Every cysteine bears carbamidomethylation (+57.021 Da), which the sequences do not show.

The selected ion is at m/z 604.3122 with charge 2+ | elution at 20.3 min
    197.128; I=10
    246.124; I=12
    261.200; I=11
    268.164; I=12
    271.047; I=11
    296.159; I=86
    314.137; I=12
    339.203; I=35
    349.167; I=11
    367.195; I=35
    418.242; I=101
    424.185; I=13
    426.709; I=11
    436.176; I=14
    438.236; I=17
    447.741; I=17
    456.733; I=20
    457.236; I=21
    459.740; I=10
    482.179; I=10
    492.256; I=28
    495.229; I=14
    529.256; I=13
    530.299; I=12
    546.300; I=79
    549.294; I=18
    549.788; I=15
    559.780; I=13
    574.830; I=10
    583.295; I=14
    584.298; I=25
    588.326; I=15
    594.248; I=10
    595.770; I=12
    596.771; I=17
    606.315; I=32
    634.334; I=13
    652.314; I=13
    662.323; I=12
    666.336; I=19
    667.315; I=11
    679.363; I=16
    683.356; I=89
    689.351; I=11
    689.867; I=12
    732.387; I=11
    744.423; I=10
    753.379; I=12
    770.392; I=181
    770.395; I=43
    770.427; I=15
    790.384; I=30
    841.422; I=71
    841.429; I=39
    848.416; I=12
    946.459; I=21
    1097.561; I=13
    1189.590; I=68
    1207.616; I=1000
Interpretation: [-17.0265]-QIAAASHQGVSR
Probability: 99%
Other contenders: none close
Modified residues: cyclisation to pyroglutamate on the N-terminus
Elemental formula: C50H82N18O17
Precursor error: -0.6 ppm
From protein: Type IV secretory pathway, VirB11 ATPase (CCNA_02505, A0A0H3C9Y5)
Protein positions: 62-73
Protein's organism: Caulobacter vibrioides
Precursor neutral mass: 1206.610 Da
Order not fixed by the main ion series: Q1-I2, G9-V10, S11-R12
Interpreted peaks: y4 = 418.242, y5 = 546.300, y6 = 683.356, y7 = 770.392, y8 = 841.429, y9^2 = 456.733, y10^2 = 492.256, b3 = 296.159, b4 = 367.195, b5 = 438.236, b7 = 662.323, b8 = 790.384, b10 = 946.459, y6-NH3 = 666.336, a2 = 197.128, a3 = 268.164, a4 = 339.203, a7 = 634.334, precursor = 1207.616, y9^2+i = 457.236

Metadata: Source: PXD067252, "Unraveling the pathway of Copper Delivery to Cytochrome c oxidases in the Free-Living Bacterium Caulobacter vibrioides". Derived from Caulobacter vibrioides NA1000. Sample details: strain: NA1000; material: whole cells. Digest: trypsin. Spectrometer: timsTOF Pro.